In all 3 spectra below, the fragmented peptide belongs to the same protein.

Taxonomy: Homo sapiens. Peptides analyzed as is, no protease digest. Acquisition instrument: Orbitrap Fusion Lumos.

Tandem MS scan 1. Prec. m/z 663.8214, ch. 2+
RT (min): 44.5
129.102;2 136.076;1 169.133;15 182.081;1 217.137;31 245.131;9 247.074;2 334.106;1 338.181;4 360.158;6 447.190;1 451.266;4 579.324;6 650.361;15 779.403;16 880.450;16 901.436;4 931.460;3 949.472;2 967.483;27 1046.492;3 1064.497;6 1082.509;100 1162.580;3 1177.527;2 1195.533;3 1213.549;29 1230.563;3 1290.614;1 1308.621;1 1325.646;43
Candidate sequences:
1) IMDSTEAQLRY | secure
What each peak is:
  136.076 imm Y
  182.081 y1
  217.137 a2
  245.131 b2
  247.074 internal MD
  334.106 internal MDS
  338.181 y2
  360.158 b3
  447.190 b4
  451.266 y3
  579.324 y4
  650.361 y5
  779.403 y6
  880.450 y7
  949.472 y8-H2O
  967.483 y8
  1064.497 y9-H2O
  1082.509 y9
  1195.533 y10-H2O
  1213.549 y10

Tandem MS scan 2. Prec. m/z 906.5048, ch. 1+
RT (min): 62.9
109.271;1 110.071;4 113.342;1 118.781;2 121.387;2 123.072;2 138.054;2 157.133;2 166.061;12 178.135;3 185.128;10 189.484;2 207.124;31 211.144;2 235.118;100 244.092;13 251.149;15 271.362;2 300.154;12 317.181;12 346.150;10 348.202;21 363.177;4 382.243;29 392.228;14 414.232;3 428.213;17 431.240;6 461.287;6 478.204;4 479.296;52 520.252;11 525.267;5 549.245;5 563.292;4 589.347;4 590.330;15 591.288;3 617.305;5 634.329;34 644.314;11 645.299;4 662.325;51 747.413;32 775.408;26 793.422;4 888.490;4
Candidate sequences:
1) LADQPHLL | secure
What each peak is:
  110.071 imm H
  157.133 a2
  185.128 b2
  207.124 internal PH-CO
  235.118 internal PH
  244.092 internal DQ
  251.149 internal HL
  300.154 b3
  348.202 internal PHL
  363.177 internal QPH
  382.243 y3
  428.213 b4
  461.287 y4-H2O
  478.204 internal DQPH
  479.296 y4
  525.267 b5
  590.330 y5-NH3
  634.329 a6
  644.314 b6-H2O
  645.299 b6-NH3
  662.325 b6
  747.413 a7
  775.408 b7
  793.422 y7
  888.490 parent-H2O

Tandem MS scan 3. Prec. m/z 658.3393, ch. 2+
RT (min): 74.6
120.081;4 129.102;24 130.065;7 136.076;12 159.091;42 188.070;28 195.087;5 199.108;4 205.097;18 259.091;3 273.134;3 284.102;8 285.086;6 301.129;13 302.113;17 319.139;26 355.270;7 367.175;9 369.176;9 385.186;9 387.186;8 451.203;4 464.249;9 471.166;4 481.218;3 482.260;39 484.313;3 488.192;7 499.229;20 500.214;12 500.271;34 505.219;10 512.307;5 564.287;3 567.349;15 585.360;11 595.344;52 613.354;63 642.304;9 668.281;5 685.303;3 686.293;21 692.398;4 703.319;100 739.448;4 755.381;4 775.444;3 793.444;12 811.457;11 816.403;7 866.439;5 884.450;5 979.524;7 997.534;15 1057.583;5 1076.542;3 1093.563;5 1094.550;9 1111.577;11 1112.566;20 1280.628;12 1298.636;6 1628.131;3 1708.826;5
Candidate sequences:
1) EEKLIPTWNW | secure
What each peak is:
  159.091 imm W
  199.108 internal PT
  205.097 y1
  259.091 b2
  301.129 y2-H2O
  302.113 y2-NH3
  319.139 y2
  355.270 internal KLI
  367.175 internal PTW-H2O
  369.176 b3-H2O
  385.186 internal PTW
  387.186 b3
  482.260 b4-H2O
  484.313 internal EKLI
  488.192 y3-NH3
  499.229 internal PTWN
  500.271 b4
  505.219 y3
  585.360 a5
  595.344 b5-H2O
  613.354 b5
  685.303 y5-H2O
  686.293 y5-NH3
  692.398 b6-H2O
  703.319 y5
  793.444 b7-H2O
  811.457 b7
  816.403 y6
  979.524 b8-H2O
  997.534 b8
  1057.583 y8
  1093.563 b9-H2O
  1094.550 b9-NH3
  1111.577 b9

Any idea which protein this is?
E3 ubiquitin-protein ligase UBR5 (UBR5, O95071).